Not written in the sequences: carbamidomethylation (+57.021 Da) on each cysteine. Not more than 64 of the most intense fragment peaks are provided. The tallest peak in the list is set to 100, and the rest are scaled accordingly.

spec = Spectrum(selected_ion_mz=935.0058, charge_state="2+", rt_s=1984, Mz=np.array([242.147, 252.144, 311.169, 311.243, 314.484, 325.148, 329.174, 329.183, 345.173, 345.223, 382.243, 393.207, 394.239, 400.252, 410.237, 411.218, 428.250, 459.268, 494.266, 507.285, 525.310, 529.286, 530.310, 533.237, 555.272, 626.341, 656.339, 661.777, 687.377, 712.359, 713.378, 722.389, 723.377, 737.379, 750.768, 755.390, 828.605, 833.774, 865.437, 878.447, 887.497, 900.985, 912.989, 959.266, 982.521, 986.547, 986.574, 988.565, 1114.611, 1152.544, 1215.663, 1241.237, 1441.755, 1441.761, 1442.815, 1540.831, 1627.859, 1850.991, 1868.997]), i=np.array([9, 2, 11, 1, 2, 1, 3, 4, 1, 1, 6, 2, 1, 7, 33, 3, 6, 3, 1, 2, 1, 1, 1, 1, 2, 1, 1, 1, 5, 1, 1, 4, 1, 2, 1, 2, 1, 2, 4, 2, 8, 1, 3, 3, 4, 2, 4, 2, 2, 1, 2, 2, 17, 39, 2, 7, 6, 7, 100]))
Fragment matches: 345.223 y3 +GLR, 459.268 y4 +N, 687.377 y6 +LD, 887.497 y8 +SI, 986.574 y9 +V, 1114.611 y10 +Q, 1215.663 y11 +T, 1441.761 y13 +PE, 1540.831 y14 +V, 1627.859 y15 +S, 242.147 b2 +LQ, 329.183 b3 +S, 428.250 b4 +V, 525.310 b5 +P, 755.390 b7 +ET, 982.521 b9 +QV, 311.169 b3-H2O, 410.237 b4-H2O, 411.218 b4-NH3, 507.285 b5-H2O, 737.379 b7-H2O, 865.437 b8-H2O, 400.252 a4, 1868.997 p, 555.272 int(PETQV)
Putative peptide: LQSVPETQVSILDNGLR - very strong, 99%
PTMs: none
Formula: C80H137N23O28
Theoretical neutral mass: 1868.0003 Da
Error: -1.8 ppm
Protein match: Cytochrome b-c1 complex subunit 1, mitochondrial (Uqcrc1, Q9CZ13)
Residues: 42-58
Taxon: Mus musculus
Precursor neutral mass: 1867.997 Da
Termini: one end was not made by the enzyme
Residues whose order the peaks leave open: L1-Q2, S10-I11, L12-D13, G15-R17

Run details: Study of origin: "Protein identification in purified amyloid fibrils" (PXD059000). The specimen is from Mus musculus. Sample conditions: health: AL amyloidosis; material: heart; extract: purified amyloid fibrils. Proteolysis was carried out with trypsin. Acquired on timsTOF Pro 2.